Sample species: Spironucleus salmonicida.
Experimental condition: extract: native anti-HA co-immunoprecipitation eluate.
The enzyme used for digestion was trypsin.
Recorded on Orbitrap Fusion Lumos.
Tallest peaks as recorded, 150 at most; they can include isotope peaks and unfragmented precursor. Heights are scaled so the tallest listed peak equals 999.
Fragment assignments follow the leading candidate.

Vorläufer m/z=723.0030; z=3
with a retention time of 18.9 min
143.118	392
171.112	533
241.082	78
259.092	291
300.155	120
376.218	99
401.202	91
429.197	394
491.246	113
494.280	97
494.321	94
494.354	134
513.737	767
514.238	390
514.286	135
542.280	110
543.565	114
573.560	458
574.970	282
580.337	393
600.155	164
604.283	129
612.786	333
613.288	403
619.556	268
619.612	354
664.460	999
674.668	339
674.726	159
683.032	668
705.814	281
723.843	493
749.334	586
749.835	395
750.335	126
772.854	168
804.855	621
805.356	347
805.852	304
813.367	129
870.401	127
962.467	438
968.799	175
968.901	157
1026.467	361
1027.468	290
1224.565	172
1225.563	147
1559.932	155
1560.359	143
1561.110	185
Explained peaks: a2 143.12, b2 171.11, internal EE-H2O 241.08, internal EE 259.09, b3 300.16, y3 376.22, a4 401.20, b4 429.20, y4 491.25, y9^2 513.74, y9^2 isotope 514.24, a5 514.29, b5 542.28, y11^2 612.79, y11^2 isotope 613.29, y13^2 705.81, y14^2 749.33, y14^2 isotope 749.84, y14^2 2nd isotope 750.34, y15-NH3^2 804.86, y15-NH3^2 isotope 805.36, y15-NH3^2 2nd isotope 805.85, y15^2 813.37, y9-CH4SO 962.47, y9 1026.47, y9 isotope 1027.47, y11 1224.57, y11 isotope 1225.56
First choice: GLEEIQSGEPTPGPHM(ox)DTQK (confidence 98%)
Modified residues: oxidation on M16 | Elemental formula: C90H143N25O35S | Calculated mass: 2165.9899 Da | Matched intensity: 57% | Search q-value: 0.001 | Source protein: Uncharacterized protein (SS50377_17318, V6LER0) | Precursor neutral mass: 2165.987 Da | Stretches of unproven order: G1-L2, G8-E9, P10-T11, P12-M16, T18-K20